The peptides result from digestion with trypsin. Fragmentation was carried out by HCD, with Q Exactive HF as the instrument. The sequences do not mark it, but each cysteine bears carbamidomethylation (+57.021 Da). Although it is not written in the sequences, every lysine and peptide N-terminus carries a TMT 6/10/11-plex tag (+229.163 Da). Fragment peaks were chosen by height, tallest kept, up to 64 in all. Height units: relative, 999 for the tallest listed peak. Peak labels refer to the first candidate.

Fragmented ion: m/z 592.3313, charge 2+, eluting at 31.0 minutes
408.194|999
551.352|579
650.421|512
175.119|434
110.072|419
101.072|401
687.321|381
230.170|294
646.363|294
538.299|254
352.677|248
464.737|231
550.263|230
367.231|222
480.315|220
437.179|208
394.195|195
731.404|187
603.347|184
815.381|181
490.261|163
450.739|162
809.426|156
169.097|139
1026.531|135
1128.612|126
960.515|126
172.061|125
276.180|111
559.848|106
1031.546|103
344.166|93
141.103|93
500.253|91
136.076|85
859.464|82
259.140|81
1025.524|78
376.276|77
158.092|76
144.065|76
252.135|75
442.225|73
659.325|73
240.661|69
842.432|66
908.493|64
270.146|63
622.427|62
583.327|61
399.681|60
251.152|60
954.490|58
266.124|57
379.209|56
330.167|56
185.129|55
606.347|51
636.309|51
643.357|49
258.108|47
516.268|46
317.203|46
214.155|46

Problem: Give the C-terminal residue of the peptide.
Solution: Arginine (R).

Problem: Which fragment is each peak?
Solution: y_1 (175.12), y_4 (538.30), b_1 (317.20), b_4 (646.36), b_5 (809.43), b_6 (908.49), y_1-NH3 (158.09), y_2-NH3 (259.14), precursor-H2O++ (583.33), imm(Y) (136.08), tag ion (230.17)

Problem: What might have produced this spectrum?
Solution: SLTDYVTR, fairly high, 95%

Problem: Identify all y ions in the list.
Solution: y1 and y4.

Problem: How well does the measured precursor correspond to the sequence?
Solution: We calculate m/z 592.3296, so the error is +2.8 ppm.

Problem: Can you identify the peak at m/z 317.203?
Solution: It is b_1 at m/z 317.203: the first residue (S), charge 1+.

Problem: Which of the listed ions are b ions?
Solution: b1, b4, b5 and b6.